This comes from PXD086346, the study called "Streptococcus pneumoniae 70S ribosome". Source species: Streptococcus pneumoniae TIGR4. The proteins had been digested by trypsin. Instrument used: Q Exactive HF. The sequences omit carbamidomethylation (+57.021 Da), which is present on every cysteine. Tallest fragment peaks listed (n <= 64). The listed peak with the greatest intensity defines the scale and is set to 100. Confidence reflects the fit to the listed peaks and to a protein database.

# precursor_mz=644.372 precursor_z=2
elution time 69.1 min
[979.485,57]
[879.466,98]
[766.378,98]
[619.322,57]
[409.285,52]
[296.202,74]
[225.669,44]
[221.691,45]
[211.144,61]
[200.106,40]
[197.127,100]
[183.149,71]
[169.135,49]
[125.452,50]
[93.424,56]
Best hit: LPVVLFTASGGAR
Confidence: highly likely, 90%
Modified residues: none; Cleavages seen: 4 of 12; Measured neutral mass: 1286.729 Da
What each peak is:
169.135 internal-PV-CO
183.149 a2
197.127 internal-PV
211.144 b2
409.285 b4
619.322 y7
766.378 y8
879.466 y9